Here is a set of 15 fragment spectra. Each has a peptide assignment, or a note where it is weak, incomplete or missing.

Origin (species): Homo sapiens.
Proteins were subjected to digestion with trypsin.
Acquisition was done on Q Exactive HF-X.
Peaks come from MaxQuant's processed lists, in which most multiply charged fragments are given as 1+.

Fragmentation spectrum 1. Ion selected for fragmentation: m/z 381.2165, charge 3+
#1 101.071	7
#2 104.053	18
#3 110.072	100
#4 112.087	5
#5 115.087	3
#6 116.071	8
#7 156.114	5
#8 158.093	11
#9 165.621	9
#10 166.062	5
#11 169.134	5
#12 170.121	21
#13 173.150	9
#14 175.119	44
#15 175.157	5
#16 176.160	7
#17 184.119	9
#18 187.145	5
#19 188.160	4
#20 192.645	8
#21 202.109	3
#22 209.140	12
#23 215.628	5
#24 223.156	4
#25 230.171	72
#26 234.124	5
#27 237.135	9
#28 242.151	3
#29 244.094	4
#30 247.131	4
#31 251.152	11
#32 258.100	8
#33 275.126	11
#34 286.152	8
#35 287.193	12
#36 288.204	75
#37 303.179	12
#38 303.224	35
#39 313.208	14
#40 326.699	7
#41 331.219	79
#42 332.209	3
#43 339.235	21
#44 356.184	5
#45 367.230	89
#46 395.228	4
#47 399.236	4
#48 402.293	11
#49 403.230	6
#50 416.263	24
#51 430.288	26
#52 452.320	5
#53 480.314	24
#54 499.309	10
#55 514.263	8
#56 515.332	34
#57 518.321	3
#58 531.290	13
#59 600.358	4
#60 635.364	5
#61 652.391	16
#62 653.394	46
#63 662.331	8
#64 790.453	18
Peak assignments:
H immonium: 110.072
b1: 367.230
y2: 288.204
intact tag: 230.171
y1: 175.119
b2: 480.314
a1: 339.235
M immonium: 104.053
y4: 531.290
y1-NH3: 158.093
b1^2: 184.119
y4-NH3: 514.263
y5: 662.331
Q immonium: 101.071
y3: 403.230
R-NH3 immonium: 112.087
a2: 452.320
internal QD: 244.094
Peptide matches:
1. (tmt)-HLMQDLR (highly likely, 90%)
Explained intensity: 49%; Protein's organism: Homo sapiens

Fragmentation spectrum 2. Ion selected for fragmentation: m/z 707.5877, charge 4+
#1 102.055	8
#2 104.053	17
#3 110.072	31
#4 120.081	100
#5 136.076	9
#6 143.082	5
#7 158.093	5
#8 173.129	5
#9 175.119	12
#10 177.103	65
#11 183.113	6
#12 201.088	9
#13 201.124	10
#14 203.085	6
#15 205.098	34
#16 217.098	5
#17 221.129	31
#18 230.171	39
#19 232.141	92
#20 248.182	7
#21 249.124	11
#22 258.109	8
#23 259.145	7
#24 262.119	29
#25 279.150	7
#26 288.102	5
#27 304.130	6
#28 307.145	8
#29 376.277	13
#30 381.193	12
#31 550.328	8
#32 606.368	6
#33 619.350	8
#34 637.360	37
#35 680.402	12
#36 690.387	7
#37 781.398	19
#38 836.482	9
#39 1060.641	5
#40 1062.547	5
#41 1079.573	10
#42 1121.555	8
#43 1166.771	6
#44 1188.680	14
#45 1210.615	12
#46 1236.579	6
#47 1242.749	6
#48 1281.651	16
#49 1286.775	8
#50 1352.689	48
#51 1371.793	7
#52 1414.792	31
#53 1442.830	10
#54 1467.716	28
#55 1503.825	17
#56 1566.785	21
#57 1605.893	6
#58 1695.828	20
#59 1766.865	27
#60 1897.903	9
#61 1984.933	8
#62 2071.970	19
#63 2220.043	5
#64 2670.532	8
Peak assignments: -
Peptide matches: no reliable match

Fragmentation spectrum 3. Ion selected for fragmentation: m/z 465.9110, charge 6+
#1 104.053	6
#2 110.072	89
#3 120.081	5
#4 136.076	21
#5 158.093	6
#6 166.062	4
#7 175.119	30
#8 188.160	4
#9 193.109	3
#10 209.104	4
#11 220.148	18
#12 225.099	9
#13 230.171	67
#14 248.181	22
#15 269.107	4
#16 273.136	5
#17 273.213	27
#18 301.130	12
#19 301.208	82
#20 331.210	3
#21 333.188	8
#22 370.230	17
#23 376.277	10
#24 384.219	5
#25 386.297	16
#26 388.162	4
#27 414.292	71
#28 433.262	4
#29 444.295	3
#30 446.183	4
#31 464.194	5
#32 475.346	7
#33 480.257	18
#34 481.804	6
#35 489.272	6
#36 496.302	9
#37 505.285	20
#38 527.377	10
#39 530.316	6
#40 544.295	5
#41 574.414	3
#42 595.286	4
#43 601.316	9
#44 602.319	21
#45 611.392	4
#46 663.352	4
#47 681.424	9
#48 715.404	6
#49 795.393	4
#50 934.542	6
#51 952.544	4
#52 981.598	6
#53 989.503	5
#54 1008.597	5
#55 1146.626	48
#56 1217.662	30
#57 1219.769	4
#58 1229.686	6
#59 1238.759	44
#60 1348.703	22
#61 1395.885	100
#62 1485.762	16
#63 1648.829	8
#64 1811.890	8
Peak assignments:
H immonium: 110.072
b1: 301.208
b2: 414.292
intact tag: 230.171
y8: 1146.626
y9: 1217.662
y1: 175.119
a1: 273.213
y10: 1348.703
Y immonium: 136.076
y7^2: 505.285
y4: 480.257
y11: 1485.762
a2: 386.297
internal HY: 301.130
b3: 527.377
internal SH: 225.099
y3: 333.188
y12: 1648.829
y13: 1811.890
y1-NH3: 158.093
internal GK(tmt)D: 530.316
M immonium: 104.053
y6-H2O: 934.542
internal HY-CO: 273.136
internal HYY: 464.194
F immonium: 120.081
y6: 952.544
internal AH: 209.104
internal HM: 269.107
internal SHY: 388.162
y5: 595.286
Peptide matches:
1. (tmt)-ALLNNSHYYHMAHGK(tmt)DFASR (almost certain, 99%)
Explained intensity: 65%; Protein's organism: Homo sapiens

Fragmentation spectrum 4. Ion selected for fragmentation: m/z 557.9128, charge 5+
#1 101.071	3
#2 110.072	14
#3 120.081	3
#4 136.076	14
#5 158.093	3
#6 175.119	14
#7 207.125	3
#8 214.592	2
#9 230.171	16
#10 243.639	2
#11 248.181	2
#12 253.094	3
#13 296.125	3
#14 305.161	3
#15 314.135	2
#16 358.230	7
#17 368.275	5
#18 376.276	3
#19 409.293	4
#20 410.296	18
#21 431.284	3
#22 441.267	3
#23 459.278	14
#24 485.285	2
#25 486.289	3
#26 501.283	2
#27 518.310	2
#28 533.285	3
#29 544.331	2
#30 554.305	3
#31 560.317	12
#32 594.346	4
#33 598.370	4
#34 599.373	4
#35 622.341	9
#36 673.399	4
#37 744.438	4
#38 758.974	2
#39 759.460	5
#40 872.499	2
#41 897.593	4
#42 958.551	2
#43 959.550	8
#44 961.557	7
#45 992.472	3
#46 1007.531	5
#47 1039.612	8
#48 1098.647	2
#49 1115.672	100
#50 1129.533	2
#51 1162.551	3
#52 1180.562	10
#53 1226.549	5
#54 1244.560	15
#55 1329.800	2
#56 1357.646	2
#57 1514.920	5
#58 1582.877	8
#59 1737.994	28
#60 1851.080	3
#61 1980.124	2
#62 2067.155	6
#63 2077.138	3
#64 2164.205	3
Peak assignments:
y11: 1737.994
intact tag: 230.171
Y immonium: 136.076
y1: 175.119
b3: 459.278
b4: 622.341
y7: 1039.612
b2: 358.230
y14: 2067.155
a4: 594.346
F immonium: 120.081
y15: 2164.205
a3: 431.284
y12: 1851.080
b3-H2O: 441.267
y1-NH3: 158.093
internal PSE-H2O: 296.125
internal PSE: 314.135
y13: 1980.124
Peptide matches:
1. (tmt)-GATYPSEIPK(tmt)EDSTTFAK(tmt)R (almost certain, 99%)
Explained intensity: 32%; Protein's organism: Homo sapiens

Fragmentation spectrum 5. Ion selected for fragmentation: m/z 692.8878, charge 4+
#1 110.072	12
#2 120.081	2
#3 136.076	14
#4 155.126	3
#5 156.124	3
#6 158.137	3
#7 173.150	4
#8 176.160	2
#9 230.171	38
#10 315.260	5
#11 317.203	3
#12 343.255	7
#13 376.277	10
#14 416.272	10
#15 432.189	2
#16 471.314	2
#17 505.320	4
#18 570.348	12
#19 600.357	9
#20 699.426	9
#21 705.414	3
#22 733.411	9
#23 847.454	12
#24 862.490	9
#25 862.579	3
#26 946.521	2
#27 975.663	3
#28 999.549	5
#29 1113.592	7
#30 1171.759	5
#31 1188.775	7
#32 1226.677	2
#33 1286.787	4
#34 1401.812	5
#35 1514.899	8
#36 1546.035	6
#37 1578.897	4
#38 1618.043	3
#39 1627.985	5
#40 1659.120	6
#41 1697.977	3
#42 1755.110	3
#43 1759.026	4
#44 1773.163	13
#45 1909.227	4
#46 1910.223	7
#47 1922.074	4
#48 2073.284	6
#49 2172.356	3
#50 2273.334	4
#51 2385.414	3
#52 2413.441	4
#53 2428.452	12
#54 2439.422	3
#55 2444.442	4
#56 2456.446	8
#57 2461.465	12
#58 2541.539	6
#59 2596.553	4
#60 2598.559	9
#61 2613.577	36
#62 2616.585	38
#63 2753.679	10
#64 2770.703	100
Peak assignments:
intact tag: 230.171
Y immonium: 136.076
b6: 847.454
b4: 570.348
b2: 416.272
y1: 376.277
b5: 733.411
y9-CH4SO: 1514.899
y6-CH4SO: 1171.759
y10-CH4SO: 1627.985
y8-CH4SO: 1401.812
y7-CH4SO: 1286.787
y11-CH4SO: 1759.026
y9: 1578.897
a5: 705.414
b1: 317.203
b7: 946.521
y17^2: 1226.677
Peptide matches:
1. (tmt)-SVPGYNVMILDDNM(ox)QK(tmt)LK(tmt) (more likely than not, 75%)
2. (tmt)-SVPGYNVM(ox)ILDDNMQK(tmt)LK(tmt) (less likely, 15%)
Too few site-determining ions to place the modification firmly.
Protein's organism: Homo sapiens

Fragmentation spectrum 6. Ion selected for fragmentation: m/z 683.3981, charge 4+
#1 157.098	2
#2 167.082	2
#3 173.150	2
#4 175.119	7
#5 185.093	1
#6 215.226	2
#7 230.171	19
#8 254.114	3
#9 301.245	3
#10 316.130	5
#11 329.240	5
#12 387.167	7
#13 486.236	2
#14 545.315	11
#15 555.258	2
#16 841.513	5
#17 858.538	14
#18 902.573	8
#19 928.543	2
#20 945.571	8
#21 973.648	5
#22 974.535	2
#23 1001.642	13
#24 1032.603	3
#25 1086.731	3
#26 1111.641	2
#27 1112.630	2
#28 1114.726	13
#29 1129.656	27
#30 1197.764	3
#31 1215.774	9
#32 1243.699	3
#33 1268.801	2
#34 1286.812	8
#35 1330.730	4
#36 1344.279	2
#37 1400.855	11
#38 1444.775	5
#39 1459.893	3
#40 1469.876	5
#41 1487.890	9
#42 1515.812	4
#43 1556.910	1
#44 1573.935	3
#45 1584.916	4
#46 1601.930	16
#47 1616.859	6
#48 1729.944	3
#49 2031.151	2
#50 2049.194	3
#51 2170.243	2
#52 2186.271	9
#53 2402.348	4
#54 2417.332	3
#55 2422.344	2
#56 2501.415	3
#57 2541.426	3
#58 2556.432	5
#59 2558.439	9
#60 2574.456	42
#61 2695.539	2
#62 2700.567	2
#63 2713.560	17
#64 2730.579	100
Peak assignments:
prec: 2730.579
y9: 1129.656
intact tag: 230.171
b11: 1601.930
y6: 858.538
b5: 1001.642
b6: 1114.726
b3: 545.315
b9: 1400.855
y17: 2186.271
b7: 1215.774
b10: 1487.890
b4: 902.573
b8: 1286.812
y7: 945.571
y1: 175.119
y14: 1616.859
y6-NH3: 841.513
a5: 973.648
y12: 1444.775
b1: 329.240
b10-H2O: 1469.876
y13: 1515.812
b11-NH3: 1584.916
y19: 2402.348
y11: 1330.730
a1: 301.245
y10: 1243.699
y8: 1032.603
y15: 1729.944
a6: 1086.731
a10: 1459.893
b7-H2O: 1197.764
a11: 1573.935
y9-NH3: 1112.630
y7-NH3: 928.543
b8-H2O: 1268.801
y9-H2O: 1111.641
internal PS-CO: 157.098
internal PS-H2O: 167.082
internal PS: 185.093
Peptide matches:
1. (tmt)-VTDK(tmt)VLTANSNPSSPSAAK(tmt)R (almost certain, 99%)
Explained intensity: 75%; Protein's organism: Homo sapiens

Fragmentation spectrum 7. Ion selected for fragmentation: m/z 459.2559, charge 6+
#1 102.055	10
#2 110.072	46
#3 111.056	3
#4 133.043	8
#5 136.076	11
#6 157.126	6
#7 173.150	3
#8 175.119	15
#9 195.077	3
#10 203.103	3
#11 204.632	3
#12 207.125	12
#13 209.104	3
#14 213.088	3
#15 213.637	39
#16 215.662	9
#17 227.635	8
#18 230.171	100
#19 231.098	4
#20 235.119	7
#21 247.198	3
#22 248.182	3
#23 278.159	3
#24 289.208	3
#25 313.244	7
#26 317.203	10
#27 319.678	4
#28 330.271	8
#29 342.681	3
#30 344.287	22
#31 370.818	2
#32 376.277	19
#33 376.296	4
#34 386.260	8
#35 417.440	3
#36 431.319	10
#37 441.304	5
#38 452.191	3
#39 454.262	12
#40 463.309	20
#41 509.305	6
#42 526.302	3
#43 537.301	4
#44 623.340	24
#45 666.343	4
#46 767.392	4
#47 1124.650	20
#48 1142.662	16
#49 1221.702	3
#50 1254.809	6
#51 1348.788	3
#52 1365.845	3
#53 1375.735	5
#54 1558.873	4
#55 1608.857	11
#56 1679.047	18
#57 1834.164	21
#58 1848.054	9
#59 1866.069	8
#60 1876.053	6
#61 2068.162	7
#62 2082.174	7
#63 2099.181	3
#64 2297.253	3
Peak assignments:
intact tag: 230.171
H immonium: 110.072
y3: 623.340
b6-H2O: 1124.650
y2: 463.309
y1: 376.277
b6: 1142.662
b2: 454.262
y9: 1608.857
b1: 317.203
E immonium: 102.055
b2^2: 227.635
C(cam) immonium: 133.043
b10-H2O: 1876.053
b3-H2O: 537.301
b5-H2O: 767.392
b4-H2O: 666.343
a1: 289.208
y13: 2297.253
b3^2: 278.159
b7-H2O: 1221.702
b4^2: 342.681
Peptide matches:
1. (tmt)-SHTETK(tmt)PHK(tmt)C(cam)PHC(cam)SK(tmt) (almost certain, 99%)
Explained intensity: 52%; Protein's organism: Homo sapiens

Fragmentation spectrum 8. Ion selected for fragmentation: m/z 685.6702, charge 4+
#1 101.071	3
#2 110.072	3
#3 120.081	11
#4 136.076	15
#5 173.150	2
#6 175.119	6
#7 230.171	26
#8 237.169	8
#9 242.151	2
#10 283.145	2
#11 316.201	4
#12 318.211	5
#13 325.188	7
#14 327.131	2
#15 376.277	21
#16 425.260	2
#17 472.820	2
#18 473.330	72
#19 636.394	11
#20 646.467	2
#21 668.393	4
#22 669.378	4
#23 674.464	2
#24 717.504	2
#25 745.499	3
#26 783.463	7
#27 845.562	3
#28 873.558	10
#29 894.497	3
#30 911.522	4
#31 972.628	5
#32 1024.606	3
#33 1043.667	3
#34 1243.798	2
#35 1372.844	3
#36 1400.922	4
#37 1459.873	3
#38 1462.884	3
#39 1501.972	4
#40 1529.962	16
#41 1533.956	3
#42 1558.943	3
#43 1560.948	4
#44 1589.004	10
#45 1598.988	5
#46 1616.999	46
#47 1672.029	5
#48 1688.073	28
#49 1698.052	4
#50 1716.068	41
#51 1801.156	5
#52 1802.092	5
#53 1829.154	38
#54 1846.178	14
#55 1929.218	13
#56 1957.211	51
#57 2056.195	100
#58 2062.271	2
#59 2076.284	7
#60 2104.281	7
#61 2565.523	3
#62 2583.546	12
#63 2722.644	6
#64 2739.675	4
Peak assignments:
y2: 473.330
b12: 1957.211
b9: 1616.999
b10: 1716.068
b11: 1829.154
a10: 1688.073
intact tag: 230.171
y1: 376.277
b8: 1529.962
Y immonium: 136.076
a12: 1929.218
y3: 636.394
F immonium: 120.081
a9: 1589.004
b4: 873.558
y2^2: 237.169
y4: 783.463
b13: 2104.281
a13: 2076.284
b5: 972.628
b9-H2O: 1598.988
a11: 1801.156
a8: 1501.972
b10-H2O: 1698.052
b7: 1400.922
prec: 2739.675
y5: 911.522
a4: 845.562
b6: 1043.667
Q immonium: 101.071
y5-NH3: 894.497
y6: 1024.606
b3: 745.499
internal LQ: 242.151
b2: 674.464
a2: 646.467
a3: 717.504
Peptide matches:
1. (tmt)-SK(tmt)AQVAK(tmt)ESVLQFYPK(tmt) (almost certain, 99%)
Explained intensity: 70%; Protein's organism: Homo sapiens

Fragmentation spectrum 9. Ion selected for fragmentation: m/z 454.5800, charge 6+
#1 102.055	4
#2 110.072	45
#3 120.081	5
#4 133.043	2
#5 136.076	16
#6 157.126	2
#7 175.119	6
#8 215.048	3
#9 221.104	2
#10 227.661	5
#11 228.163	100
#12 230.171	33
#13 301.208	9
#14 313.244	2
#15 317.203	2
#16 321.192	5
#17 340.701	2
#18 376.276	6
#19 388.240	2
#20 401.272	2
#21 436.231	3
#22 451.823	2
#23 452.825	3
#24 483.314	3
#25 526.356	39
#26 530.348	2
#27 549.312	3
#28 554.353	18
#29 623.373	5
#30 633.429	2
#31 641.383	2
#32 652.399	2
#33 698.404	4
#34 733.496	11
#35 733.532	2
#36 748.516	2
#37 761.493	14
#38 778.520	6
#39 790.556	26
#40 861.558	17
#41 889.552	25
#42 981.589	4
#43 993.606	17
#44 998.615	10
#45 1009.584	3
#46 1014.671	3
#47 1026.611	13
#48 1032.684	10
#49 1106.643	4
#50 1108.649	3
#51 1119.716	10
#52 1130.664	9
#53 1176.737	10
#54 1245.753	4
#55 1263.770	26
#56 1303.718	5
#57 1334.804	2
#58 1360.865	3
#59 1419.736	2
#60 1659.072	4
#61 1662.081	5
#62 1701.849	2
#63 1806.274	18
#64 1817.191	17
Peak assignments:
H immonium: 110.072
intact tag: 230.171
b4: 889.552
y6: 993.606
a4: 861.558
Y immonium: 136.076
b3: 761.493
b5: 1026.611
a3: 733.496
a5: 998.615
y7: 1130.664
y1: 175.119
b7: 1303.718
F immonium: 120.081
E immonium: 102.055
y3: 436.231
b5-NH3: 1009.584
y4: 549.312
C(cam) immonium: 133.043
y9: 1419.736
b1: 317.203
Peptide matches:
1. (tmt)-SSK(tmt)QHYNC(cam)EHSK(tmt)INFR (almost certain, 99%)
Explained intensity: 39%; Protein's organism: Homo sapiens

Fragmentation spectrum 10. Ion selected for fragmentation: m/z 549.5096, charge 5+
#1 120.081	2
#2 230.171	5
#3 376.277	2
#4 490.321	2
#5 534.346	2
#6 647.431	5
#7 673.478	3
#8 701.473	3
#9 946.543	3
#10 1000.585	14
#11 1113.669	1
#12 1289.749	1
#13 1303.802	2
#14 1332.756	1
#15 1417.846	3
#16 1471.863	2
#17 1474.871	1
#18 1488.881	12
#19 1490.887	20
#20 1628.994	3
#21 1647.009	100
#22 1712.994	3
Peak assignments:
intact tag: 230.171
b9: 1712.994
y3: 490.321
F immonium: 120.081
y1: 376.277
Peptide matches:
1. (tmt)-TEK(tmt)HASQK(tmt)DYSSGFGGK(tmt) (about even, 60%)

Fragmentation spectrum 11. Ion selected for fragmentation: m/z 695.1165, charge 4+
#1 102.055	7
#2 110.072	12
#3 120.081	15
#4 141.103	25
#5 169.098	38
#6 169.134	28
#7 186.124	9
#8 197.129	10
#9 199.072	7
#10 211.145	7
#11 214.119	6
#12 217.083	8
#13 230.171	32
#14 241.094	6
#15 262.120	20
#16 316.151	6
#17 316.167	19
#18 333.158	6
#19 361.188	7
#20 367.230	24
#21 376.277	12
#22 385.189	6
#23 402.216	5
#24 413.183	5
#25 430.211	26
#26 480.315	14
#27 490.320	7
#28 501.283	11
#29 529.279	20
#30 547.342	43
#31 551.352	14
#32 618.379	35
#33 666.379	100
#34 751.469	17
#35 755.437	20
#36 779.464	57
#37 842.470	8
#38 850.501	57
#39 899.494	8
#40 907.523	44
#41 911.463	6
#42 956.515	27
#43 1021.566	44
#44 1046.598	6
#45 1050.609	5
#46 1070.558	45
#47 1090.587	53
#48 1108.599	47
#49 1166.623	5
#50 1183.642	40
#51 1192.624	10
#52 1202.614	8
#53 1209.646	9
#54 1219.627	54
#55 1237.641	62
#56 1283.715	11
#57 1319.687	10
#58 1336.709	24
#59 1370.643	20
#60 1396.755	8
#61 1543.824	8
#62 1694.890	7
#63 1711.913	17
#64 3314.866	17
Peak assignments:
intact tag: 230.171
b10: 1370.643
H immonium: 110.072
E immonium: 102.055
b6: 911.463
y9: 1050.609
Peptide matches:
1. (tmt)-IEAAHC(cam)LAC(cam)DMLIPAQPQLLQR (about even, 60%)

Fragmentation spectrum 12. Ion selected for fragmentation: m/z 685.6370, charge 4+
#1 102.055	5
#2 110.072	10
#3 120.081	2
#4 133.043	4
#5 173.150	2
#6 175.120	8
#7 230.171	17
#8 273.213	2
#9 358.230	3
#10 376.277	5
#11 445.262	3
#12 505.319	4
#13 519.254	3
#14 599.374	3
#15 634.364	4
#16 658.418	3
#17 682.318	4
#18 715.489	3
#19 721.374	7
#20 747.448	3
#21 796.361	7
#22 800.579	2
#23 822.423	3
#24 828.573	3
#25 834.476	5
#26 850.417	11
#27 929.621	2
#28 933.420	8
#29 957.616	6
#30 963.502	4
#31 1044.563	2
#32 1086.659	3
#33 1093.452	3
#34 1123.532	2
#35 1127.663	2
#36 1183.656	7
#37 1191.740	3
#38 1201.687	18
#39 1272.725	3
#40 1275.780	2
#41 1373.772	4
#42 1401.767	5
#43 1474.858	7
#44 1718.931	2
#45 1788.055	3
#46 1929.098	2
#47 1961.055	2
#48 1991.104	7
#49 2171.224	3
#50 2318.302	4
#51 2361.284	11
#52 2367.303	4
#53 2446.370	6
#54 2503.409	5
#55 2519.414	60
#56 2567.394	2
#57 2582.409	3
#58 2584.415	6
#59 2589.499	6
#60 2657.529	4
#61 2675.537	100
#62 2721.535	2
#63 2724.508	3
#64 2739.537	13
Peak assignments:
b6: 1201.687
intact tag: 230.171
prec: 2739.537
y9-CH4SO: 1474.858
b4: 957.616
b8: 1401.767
y5: 834.476
y1: 376.277
E immonium: 102.055
a8: 1373.772
y3: 634.364
y14-CH4SO: 2318.302
y2: 505.319
b7: 1272.725
b1: 358.230
b2: 715.489
b5: 1086.659
b3: 828.573
b13-CH4SO: 2171.224
y6: 1191.740
y4: 747.448
y11-CH4SO: 1718.931
b11-CH4SO: 1929.098
a4: 929.621
y13-CH4SO: 1961.055
a3: 800.579
Peptide matches:
1. (tmt)-QK(tmt)LEEDAEM(ox)K(tmt)SLEEK(tmt) (almost certain, 99%)
Explained intensity: 28%; Protein's organism: Homo sapiens

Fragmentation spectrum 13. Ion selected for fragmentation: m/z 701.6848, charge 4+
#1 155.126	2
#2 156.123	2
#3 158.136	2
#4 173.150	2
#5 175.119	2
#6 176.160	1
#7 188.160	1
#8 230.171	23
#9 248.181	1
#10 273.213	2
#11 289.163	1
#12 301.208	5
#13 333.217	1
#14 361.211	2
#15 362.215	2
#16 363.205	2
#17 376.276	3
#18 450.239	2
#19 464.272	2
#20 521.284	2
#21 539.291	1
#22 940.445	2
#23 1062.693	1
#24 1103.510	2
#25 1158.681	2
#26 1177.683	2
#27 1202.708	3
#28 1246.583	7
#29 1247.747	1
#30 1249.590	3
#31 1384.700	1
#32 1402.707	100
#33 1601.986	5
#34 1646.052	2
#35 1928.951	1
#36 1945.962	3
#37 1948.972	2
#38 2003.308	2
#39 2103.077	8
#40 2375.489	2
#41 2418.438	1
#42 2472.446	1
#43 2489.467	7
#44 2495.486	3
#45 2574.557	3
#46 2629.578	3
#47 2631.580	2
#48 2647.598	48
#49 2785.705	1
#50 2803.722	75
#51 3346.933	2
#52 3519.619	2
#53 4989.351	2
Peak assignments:
prec: 2803.722
intact tag: 230.171
b1: 301.208
y1: 376.276
y8: 1646.052
y9: 2003.308
a1: 273.213
b6: 1158.681
y5: 1062.693
Peptide matches:
1. (tmt)-AEELEK(tmt)PK(tmt)ETEK(tmt)VK(tmt) (highly likely, 90%)
Explained intensity: 32%; Protein's organism: Homo sapiens

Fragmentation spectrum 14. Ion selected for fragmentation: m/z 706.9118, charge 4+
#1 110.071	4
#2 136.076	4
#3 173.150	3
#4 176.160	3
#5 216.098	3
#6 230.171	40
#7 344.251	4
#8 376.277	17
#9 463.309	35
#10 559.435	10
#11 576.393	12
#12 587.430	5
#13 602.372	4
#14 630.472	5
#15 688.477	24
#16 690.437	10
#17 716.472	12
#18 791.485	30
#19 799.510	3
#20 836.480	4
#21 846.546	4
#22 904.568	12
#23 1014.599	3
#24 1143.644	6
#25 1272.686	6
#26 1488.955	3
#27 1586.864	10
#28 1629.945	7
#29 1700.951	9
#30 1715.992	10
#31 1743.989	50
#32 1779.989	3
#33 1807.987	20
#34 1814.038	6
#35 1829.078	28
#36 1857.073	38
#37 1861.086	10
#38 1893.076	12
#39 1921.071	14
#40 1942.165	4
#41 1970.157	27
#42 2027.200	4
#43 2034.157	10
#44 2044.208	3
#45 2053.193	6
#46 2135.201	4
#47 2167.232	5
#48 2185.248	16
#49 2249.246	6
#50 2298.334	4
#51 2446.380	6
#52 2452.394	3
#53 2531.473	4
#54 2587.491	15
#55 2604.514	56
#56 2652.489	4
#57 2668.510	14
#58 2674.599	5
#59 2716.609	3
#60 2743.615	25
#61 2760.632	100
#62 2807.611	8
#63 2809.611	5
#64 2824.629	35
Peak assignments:
b9-CH4SO: 1743.989
intact tag: 230.171
b10-CH4SO: 1857.073
prec: 2824.629
y2: 463.309
y5: 791.485
b11-CH4SO: 1970.157
a2: 688.477
b9: 1807.987
y1: 376.277
b13-CH4SO: 2185.248
b10: 1921.071
y3: 576.393
a10: 1893.076
y6: 904.568
b2: 716.472
y4: 690.437
b11: 2034.157
a1: 559.435
y12: 1861.086
b8-CH4SO: 1629.945
b6-CH4SO: 1143.644
b13: 2249.246
b7-CH4SO: 1272.686
b1: 587.430
b14-CH4SO: 2298.334
b12: 2135.201
y9: 1488.955
b5-CH4SO: 1014.599
b3-CH4SO: 799.510
a9: 1779.989
Peptide matches:
1. (tmt)-K(tmt)EM(ox)TNEEK(tmt)NIITNLSK(tmt) (almost certain, 99%)
Explained intensity: 57%; Protein's organism: Homo sapiens

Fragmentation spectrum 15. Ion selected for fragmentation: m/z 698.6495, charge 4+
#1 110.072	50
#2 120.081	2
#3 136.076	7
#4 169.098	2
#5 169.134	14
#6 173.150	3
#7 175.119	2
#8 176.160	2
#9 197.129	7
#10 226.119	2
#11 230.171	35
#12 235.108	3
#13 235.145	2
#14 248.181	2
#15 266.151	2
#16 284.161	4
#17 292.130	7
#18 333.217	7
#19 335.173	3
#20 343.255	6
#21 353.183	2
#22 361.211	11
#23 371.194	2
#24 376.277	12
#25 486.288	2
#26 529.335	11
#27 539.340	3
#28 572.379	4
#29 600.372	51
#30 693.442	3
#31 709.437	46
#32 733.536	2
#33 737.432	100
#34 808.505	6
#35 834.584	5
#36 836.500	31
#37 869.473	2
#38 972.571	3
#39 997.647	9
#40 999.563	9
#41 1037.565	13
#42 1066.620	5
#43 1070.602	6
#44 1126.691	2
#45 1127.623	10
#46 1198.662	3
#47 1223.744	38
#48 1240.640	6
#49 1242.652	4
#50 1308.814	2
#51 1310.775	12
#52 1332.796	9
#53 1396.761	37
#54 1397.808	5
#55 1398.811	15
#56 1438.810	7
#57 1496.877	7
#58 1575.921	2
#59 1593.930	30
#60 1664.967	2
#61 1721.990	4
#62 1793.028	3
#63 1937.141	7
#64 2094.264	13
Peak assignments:
b4: 737.432
b3: 600.372
H immonium: 110.072
a4: 709.437
y6: 1223.744
intact tag: 230.171
b5: 836.500
y10: 1593.930
internal PV-CO: 169.134
y7: 1310.775
y1: 376.277
b2: 529.335
b8: 1127.623
y4: 997.647
b6: 999.563
y9: 1496.877
Y immonium: 136.076
internal PV: 197.129
internal YAG: 292.130
b1: 343.255
a5: 808.505
b7: 1070.602
y8: 1397.808
y3: 834.584
a3: 572.379
y12: 1721.990
internal PVS: 284.161
y13: 1793.028
b9: 1198.662
internal YA: 235.108
y5: 1126.691
internal PVS-H2O: 266.151
y2: 733.536
y11: 1664.967
y10-H2O: 1575.921
internal GAP: 226.119
internal AP: 169.098
internal PVSS: 371.194
Peptide matches:
1. (tmt)-LWAHVYAGAPVSSPEYTK(tmt)K(tmt) (almost certain, 99%)
Explained intensity: 77%; Protein's organism: Homo sapiens